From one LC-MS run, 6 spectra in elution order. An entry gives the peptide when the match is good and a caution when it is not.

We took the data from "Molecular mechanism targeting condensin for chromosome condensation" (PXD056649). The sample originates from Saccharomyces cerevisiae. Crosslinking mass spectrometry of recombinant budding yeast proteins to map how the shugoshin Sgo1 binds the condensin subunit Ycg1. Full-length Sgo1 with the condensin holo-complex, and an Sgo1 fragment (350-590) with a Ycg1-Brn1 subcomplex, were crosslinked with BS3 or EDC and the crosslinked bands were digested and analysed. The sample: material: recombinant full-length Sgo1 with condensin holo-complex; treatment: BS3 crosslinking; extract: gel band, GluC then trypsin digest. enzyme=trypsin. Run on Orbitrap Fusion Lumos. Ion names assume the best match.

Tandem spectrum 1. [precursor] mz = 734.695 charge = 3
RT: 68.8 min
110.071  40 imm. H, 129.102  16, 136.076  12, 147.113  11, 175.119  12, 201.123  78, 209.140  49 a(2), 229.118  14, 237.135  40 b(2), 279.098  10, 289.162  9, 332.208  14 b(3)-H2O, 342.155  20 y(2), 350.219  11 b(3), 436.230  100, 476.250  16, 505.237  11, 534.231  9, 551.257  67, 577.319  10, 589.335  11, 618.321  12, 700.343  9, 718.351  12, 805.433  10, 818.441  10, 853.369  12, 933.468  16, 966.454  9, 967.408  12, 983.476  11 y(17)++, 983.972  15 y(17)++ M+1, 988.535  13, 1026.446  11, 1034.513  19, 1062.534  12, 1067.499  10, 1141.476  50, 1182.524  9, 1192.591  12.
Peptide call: HVIVTTGVGQHQM(+15.99)WAAQHW
Certainty: less likely
Alternatives: none close

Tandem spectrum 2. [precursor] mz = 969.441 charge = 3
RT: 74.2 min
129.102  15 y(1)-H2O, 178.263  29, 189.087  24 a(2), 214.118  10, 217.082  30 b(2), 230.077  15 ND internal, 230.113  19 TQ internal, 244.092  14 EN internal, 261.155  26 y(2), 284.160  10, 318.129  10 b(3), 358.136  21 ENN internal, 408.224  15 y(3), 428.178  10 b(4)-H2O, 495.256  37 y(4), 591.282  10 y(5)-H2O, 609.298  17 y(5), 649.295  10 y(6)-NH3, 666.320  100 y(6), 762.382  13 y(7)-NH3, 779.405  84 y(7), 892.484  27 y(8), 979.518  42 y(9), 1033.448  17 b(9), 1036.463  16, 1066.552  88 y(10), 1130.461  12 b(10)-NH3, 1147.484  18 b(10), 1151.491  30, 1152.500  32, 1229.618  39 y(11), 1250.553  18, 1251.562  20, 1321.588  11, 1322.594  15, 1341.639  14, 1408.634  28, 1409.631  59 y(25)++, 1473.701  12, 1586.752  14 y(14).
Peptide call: SETQTKDENNTANDQYSSILGNSFNK picked at isotope +1
Certainty: almost certain
Alternatives: none close

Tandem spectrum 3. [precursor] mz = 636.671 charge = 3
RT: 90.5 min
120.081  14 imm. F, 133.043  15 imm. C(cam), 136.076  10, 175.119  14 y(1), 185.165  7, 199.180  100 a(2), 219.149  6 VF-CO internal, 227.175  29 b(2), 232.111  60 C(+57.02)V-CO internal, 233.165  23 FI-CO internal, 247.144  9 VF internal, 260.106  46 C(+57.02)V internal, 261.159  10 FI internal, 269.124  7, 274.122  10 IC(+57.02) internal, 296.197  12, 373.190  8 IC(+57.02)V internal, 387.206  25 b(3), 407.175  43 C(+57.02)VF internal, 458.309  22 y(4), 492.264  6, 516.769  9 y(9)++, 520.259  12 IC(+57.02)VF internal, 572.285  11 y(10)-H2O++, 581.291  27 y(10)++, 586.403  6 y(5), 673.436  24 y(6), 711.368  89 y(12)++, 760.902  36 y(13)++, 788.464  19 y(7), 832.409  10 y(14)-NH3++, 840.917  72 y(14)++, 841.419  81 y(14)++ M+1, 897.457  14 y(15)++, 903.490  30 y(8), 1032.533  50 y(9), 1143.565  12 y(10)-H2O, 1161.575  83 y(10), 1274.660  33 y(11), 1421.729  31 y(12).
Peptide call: IIC(+57.02)VFIEEDDSKGLIR picked at isotope +1
Certainty: almost certain
Alternatives: none close

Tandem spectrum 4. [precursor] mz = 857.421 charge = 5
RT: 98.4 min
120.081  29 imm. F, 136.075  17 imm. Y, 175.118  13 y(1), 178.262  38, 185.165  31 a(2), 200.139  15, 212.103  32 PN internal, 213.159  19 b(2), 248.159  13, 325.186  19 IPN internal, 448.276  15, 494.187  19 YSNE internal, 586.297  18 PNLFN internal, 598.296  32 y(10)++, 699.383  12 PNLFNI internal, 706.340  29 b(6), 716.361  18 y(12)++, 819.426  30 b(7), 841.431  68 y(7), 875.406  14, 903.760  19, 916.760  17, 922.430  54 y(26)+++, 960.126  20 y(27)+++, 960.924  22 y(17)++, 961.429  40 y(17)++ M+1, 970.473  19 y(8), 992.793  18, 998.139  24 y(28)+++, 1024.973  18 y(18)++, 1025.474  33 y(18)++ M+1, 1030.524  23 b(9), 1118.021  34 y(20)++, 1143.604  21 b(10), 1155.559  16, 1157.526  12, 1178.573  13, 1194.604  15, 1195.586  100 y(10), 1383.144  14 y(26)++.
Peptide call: LVYSNEIPNLFNIGDGSTISVKGDSDDVHPQEPPSFTHR picked at isotope +1
Certainty: highly likely
Alternatives: none close

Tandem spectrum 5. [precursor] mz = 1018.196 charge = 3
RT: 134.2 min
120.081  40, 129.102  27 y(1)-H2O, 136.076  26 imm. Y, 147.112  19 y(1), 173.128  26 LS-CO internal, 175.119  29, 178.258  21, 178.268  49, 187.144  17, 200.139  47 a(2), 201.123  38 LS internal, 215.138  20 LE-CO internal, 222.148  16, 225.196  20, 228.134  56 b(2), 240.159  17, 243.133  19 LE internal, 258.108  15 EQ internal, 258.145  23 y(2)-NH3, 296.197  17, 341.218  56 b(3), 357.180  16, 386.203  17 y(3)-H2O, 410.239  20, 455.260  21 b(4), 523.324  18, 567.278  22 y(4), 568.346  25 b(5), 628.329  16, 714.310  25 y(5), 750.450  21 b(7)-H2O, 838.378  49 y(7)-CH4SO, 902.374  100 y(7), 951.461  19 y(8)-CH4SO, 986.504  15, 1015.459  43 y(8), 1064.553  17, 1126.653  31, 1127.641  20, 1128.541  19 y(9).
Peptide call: NLINLSIGASIADLASLEQLLGMM(+15.99)YEQK picked at isotope +1
Certainty: highly likely
Alternatives: NLINLSIGASIADLASLEQLLGM(+15.99)MYEQK picked at isotope +1 (less likely)
Localization is not certain.

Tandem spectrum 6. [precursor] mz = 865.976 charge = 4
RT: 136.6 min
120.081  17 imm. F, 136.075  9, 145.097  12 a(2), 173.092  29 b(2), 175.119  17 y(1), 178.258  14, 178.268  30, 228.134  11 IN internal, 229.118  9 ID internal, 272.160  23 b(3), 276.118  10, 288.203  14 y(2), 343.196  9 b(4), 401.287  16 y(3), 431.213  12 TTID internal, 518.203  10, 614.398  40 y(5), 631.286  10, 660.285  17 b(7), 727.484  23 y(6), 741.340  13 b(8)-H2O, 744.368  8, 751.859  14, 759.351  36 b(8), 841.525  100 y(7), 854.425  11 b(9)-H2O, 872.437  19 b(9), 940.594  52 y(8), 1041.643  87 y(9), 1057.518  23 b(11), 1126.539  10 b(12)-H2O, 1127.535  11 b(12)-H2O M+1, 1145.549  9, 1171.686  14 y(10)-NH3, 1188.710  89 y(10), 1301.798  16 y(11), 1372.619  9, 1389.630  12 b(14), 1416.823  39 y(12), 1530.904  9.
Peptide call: TAVASDDVINASMNILLTTIDIFTVNLNVLIR picked at isotope +1
Certainty: almost certain
Alternatives: none close